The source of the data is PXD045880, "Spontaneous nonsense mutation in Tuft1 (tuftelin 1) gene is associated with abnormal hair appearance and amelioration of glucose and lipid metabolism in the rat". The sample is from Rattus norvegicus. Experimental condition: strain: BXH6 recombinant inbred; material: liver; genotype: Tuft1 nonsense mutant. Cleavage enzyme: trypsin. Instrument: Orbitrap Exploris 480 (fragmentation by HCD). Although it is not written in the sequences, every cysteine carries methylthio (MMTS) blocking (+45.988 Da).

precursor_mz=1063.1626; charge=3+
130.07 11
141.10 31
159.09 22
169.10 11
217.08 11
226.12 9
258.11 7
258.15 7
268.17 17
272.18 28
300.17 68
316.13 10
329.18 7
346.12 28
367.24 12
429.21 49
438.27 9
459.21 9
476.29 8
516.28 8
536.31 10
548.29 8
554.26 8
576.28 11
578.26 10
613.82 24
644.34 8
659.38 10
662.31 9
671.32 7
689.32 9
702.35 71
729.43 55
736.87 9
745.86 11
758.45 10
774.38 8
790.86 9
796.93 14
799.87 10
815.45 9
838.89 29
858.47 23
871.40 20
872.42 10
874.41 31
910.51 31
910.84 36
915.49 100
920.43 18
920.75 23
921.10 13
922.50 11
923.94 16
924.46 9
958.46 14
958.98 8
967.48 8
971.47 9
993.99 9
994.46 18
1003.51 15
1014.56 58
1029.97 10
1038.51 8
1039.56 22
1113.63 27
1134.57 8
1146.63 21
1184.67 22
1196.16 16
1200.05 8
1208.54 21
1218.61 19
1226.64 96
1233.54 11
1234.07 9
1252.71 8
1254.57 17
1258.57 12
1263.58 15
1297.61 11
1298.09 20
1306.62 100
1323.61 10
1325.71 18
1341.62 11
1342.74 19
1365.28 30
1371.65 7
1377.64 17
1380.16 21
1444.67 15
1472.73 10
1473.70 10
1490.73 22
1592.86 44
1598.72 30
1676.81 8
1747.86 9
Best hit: LWEFPVNNEAGLDDDGSEFHEHIFLEK (0.90)
Calculated mass: 3186.4571 Da
Precursor mass error: +2.8 ppm
Bond coverage: 9 of 26
Protein: Small ribosomal subunit protein mS31 (Mrps31, B0BN56)
Position in protein: 301-327
Precursor neutral mass: 3186.466 Da
Order taken from the database: L1-W2, P5-V6, N7-E9, G11-D15, G16-H20, E21-I23, F24-K27
Annotated peaks: 159.09 immonium W, 258.11 internal-EAG, 258.15 y2-H2O+, 272.18 a2+, 300.17 b2+, 429.21 b3+, 536.31 y4+, 576.28 b4+, 736.87 y12++, 915.49 y7+, 920.43 y24+++, 994.46 y17++, 1029.97 y18++, 1208.54 y21++, 1297.61 y23-H2O++, 1298.09 y23-NH3++, 1306.62 y23++, 1444.67 y25++, 1472.73 y12+